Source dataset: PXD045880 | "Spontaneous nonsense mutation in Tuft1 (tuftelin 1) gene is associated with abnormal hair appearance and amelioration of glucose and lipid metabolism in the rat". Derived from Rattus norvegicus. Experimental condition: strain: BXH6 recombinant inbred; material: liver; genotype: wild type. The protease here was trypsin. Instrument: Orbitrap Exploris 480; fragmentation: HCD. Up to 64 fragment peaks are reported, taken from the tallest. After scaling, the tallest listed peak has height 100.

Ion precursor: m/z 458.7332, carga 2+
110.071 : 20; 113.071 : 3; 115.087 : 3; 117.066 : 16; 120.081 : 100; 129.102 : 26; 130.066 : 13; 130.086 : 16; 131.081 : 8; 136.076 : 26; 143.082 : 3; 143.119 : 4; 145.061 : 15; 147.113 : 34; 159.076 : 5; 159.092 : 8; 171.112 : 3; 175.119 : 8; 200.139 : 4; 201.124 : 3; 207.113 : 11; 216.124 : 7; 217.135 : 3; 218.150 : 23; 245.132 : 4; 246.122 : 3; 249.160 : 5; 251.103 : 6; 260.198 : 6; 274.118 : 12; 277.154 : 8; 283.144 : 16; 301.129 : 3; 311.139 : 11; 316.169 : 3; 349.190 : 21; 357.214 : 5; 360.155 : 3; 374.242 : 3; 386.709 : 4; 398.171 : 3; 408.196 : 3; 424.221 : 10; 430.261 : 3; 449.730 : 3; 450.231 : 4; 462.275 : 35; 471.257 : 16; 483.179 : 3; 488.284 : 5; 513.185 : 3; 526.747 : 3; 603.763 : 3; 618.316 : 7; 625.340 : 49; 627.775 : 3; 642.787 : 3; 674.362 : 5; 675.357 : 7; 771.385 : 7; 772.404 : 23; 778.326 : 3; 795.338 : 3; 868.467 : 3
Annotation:
147.113,y1 +K
218.150,y2 +A
349.190,y3 +M
462.275,y4 +L
625.340,y5 +Y
772.404,y6 +F
386.709,y6^2
145.061,b2 +GS
129.102,y1-H2O
130.086,y1-NH3
200.139,y2-H2O
201.124,y2-NH3
274.118,b3-H2O
117.066,a2
449.730,parent-H2O^2
217.135,int. LM-CO
245.132,int. LM
249.160,int. YL-CO
277.154,int. YL
283.144,int. FY-CO
311.139,int. FY
316.169,int. LMA
398.171,int. SFY
408.196,int. YLM
424.221,int. FYL
120.081,imm. F
136.076,imm. Y
Sequence: GSFYLMAK, confident
Mods: none
Molecular formula: C43H65N9O11S
Theoretical neutral mass: 915.4524 Da
Precursor error: -0.6 ppm
Matched intensity: 70%
Backbone bonds with an ion: 6 of 7
Precursor neutral mass: 915.452 Da
Residues whose order the peaks leave open: G1-S2